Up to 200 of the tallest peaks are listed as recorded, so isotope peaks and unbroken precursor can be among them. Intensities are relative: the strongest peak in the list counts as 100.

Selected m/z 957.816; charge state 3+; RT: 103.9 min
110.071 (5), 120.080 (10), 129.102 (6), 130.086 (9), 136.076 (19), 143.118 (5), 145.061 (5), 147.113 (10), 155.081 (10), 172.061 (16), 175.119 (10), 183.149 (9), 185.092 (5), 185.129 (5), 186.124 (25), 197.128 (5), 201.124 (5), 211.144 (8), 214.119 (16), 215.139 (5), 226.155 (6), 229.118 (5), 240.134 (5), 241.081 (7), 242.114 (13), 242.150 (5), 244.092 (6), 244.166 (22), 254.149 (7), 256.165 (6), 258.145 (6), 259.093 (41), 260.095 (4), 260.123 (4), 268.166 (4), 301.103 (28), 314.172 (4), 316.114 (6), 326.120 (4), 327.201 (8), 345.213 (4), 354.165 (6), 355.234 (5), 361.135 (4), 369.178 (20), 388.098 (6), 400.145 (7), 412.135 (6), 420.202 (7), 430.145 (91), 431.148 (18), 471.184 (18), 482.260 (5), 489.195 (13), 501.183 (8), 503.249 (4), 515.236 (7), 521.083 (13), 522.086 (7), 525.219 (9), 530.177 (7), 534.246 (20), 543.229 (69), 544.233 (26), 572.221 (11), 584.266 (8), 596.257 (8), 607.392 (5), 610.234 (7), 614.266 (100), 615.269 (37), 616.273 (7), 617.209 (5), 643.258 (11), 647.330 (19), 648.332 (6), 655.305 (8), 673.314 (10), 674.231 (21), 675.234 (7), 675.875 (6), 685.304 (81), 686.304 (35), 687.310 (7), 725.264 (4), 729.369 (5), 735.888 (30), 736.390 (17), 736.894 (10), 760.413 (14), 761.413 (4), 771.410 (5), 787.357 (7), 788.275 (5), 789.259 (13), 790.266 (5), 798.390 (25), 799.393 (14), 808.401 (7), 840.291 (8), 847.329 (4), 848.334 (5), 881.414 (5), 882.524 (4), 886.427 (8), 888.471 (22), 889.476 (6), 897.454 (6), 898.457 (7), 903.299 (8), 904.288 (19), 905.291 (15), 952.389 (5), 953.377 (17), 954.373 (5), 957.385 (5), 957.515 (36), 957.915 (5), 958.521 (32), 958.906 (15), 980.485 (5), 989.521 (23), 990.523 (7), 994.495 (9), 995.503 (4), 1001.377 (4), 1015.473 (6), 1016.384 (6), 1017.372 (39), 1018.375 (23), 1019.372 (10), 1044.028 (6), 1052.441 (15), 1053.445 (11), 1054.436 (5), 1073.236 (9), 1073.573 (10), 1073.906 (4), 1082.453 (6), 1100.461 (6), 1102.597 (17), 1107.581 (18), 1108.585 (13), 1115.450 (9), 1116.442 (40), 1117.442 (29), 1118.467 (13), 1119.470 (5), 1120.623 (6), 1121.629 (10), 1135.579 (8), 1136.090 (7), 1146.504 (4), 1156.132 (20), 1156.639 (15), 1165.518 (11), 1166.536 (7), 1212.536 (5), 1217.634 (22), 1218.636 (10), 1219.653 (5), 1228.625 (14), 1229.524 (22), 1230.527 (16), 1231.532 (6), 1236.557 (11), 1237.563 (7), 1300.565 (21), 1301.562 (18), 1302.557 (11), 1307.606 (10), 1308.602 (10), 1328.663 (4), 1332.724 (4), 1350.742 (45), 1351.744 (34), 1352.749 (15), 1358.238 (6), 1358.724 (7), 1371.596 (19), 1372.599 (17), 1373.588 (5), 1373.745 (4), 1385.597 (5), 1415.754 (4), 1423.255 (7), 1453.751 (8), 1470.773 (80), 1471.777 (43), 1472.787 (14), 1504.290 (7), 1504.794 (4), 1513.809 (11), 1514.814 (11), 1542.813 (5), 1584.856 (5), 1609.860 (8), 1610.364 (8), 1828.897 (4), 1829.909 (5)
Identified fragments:
| m/z | ion |
|---|---|
| 110.071 | immonium H |
| 120.080 | immonium F |
| 129.102 | y(1)-H2O |
| 130.086 | y(1)-NH3 |
| 136.076 | immonium Y |
| 145.061 | b(2) |
| 147.113 | y(1) |
| 226.155 | y(2)-H2O |
| 244.166 | y(2) |
| 361.135 | b(4) |
| 400.145 | b(5)-H2O |
| 471.184 | b(6)-H2O |
| 489.195 | b(6) |
| 584.266 | b(7)-H2O |
| 607.392 | y(5) |
| 655.305 | b(8)-H2O |
| 673.314 | b(8) |
| 675.875 | y(11)++ |
| 882.524 | y(7) |
| 1135.579 | y(20)++ |
| 1136.090 | y(20)++ isotope |
| 1332.724 | y(11)-H2O |
| 1350.742 | y(11) |
| 1351.744 | y(11) isotope |
| 1352.749 | y(11) 2nd isotope |
| 1513.809 | y(12) |
| 1514.814 | y(12) isotope |
| 1584.856 | y(13) |
| 1828.897 | y(15) |
| 1829.909 | y(15) isotope |
Sequence: SGTDGAIALTGVDEAYPLEEFQHLLPK
Est. probability: 90%
Modified residues: none | Share of listed intensity explained: 13% | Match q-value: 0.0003 | Source protein: Xaa-Pro aminopeptidase 3 (Xpnpep3, B7ZMP1) | Residues: 168-194 | Organism: Mus musculus | Neutral mass: 2870.426 Da | Order not shown by the fragments: S1-G2, T3-D4, G5-A6, L9-V12, D13-E14, P17-E20, F21-Q22, H23-L25

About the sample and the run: The sample originates from Mus musculus. The study asks how SNAPIN promotes pancreatic beta cell growth. Flag-tagged SNAPIN or an empty vector was expressed in mouse Min6 beta cells and immunoprecipitated with Flag beads in triplicate, and the bound proteins were identified by LC-MS/MS to find SNAPIN-interacting proteins. Sample conditions: strain: Min6; material: pancreatic beta cell line cells; treatment: anti-Flag pull-down; extract: Flag immunoprecipitation eluate. For digestion, trypsin was used. Fragmentation by HCD; spectra measured on Orbitrap Fusion Lumos.